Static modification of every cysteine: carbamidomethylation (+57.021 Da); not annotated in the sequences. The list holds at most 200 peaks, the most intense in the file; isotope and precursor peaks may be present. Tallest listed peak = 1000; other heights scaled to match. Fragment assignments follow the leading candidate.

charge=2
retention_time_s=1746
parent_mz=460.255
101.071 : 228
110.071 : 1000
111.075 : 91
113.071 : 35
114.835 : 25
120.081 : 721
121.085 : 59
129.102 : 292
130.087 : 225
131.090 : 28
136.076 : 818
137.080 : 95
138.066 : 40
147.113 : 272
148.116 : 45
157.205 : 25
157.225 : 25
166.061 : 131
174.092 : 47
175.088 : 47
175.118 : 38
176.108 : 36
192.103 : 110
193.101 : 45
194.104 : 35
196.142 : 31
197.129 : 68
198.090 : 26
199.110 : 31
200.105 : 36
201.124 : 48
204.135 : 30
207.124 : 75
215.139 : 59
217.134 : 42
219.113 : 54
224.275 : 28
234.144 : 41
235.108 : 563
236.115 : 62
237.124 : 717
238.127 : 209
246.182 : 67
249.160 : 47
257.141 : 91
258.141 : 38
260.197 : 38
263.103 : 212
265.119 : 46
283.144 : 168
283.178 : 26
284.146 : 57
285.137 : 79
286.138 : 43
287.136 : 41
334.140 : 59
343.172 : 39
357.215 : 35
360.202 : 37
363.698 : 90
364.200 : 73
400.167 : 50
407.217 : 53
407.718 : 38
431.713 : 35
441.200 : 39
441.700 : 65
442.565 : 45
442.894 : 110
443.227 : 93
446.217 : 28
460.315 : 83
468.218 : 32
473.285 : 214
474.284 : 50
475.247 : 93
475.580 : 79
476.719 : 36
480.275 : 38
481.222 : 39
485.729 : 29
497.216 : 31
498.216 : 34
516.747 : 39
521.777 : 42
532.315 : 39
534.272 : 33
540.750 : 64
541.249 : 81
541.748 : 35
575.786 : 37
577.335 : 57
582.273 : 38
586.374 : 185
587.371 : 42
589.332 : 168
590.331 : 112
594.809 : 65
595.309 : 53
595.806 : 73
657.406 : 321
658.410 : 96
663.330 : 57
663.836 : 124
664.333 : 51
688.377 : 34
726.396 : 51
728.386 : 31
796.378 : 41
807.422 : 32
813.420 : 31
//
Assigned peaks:
ion	m/z
F immonium	120.08
F immonium isotope	121.09
y1	175.12
a2	235.11
b2	263.10
b3	334.14
y3-NH3	343.17
y3	360.20
y4	473.29
y4 isotope	474.28
y5	586.37
y6	657.41
y6 isotope	658.41
Suggested sequence: DFALINAR - 0.95
Intensity explained: 23%
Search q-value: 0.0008
Observed mass: 918.495 Da
Order not shown by the fragments: D1-F2, N6-A7

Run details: Experimental condition: organism: Plasmodium falciparum; strain: NF54; extract: streptavidin pull-down of biotinylated proteins; method: nanoLC-MS/MS Orbitrap Exploris 480 DDA positive mode. Protease: trypsin. Fragmentation used: HCD.